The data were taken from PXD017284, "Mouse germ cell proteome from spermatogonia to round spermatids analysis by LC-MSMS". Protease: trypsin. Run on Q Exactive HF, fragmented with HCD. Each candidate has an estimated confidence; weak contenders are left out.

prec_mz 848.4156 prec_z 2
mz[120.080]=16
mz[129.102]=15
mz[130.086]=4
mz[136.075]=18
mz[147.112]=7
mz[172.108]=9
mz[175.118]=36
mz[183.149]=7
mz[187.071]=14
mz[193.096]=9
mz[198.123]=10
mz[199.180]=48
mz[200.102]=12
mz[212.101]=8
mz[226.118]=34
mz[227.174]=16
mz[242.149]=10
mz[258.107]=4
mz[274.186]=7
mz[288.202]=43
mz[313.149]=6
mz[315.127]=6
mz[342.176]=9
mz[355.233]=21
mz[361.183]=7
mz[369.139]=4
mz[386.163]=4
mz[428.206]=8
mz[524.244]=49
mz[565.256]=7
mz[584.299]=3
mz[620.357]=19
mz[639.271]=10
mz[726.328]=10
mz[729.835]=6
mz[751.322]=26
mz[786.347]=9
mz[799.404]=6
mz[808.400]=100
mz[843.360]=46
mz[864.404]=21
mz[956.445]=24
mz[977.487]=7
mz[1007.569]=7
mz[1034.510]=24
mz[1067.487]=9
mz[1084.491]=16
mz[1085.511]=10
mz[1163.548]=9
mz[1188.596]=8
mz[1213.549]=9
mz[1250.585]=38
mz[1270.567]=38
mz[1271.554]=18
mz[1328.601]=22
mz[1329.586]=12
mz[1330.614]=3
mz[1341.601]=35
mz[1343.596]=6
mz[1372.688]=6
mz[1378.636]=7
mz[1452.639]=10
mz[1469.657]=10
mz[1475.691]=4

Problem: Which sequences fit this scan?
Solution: LIQAGEQLGFDYGER (0.99)

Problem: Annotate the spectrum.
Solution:
120.080  immonium F
136.075  immonium Y
172.108  int(QA-CO)
175.118  y1
187.071  int(GE)
199.180  a2
200.102  int(QA)
227.174  b2
242.149  int(IQ)
258.107  int(EQ)
315.127  int(GEQ)
355.233  b3
361.183  y3
386.163  int(QAGE)
524.244  y4
639.271  y5
726.328  y13-H2O++
786.347  y6
843.360  y7
956.445  y8
1067.487  y9-NH3
1084.491  y9
1213.549  y10
1270.567  y11
1341.601  y12
1452.639  y13-NH3
1469.657  y13

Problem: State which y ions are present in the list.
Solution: y1, y3, y4, y5, y6, y7, y8, y9, y10, y11, y12 and y13.

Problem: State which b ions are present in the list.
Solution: b2 and b3.

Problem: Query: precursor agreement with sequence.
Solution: Theoretical m/z = 848.4205, thus error = -5.7 ppm.

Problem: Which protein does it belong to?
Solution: Histone-lysine N-methyltransferase EHMT1 (Ehmt1, Q5DW34), residues 1229 to 1243.